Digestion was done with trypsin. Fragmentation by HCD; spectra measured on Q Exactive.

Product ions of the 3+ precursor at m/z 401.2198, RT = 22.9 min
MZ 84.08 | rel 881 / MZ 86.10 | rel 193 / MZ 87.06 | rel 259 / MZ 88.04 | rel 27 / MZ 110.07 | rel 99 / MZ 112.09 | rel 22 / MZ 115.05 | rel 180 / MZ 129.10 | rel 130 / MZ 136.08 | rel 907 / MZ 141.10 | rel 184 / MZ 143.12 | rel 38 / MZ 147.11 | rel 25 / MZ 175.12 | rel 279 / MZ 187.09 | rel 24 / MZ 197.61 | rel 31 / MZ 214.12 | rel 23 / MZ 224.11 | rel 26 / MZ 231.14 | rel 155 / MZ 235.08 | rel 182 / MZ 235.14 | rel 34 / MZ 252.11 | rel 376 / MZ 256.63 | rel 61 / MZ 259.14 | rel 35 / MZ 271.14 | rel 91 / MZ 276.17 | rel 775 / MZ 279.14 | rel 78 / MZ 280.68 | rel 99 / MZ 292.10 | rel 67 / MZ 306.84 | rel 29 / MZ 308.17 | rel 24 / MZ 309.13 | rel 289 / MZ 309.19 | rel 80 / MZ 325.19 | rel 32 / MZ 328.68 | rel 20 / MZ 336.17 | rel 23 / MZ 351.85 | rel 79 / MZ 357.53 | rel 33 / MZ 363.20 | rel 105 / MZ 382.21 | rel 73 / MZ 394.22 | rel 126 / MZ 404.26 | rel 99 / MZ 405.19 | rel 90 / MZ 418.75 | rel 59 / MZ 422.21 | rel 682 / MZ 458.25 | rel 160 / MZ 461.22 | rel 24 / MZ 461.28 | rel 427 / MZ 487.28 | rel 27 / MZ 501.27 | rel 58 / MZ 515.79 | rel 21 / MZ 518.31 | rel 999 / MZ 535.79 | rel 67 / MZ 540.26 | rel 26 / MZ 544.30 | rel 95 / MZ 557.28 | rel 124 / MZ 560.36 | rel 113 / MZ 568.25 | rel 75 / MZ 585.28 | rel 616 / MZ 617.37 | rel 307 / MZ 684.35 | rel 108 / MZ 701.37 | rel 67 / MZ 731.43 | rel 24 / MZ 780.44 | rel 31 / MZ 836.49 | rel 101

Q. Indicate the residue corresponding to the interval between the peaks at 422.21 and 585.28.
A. Between the peaks lies a gap of 163.07, matching tyrosine (Y), for which the residue mass is 163.06.

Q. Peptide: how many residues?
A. Peptide length = 9 residues.

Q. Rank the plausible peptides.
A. NHGLYVK[GG]TR
ID confidence: almost certain

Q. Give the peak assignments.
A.
518.31 y3
136.08 immonium Y
276.17 y2
422.21 b4
585.28 b5
252.11 b2
617.37 y4
309.13 b3
175.12 y1
87.06 a1
86.10 immonium L/I
235.08 b2-17
394.22 a4
557.28 a5
684.35 b6
363.20 y8^3
110.07 immonium H
544.30 y8^2
405.19 b4-17
309.19 y4^2
568.25 b5-17
382.21 y5-17^2
292.10 b3-17
535.79 y8-17^2
501.27 y3-17
259.14 y2-17
780.44 y5
224.11 a2
308.17 internal-HGL
112.09 immonium R-17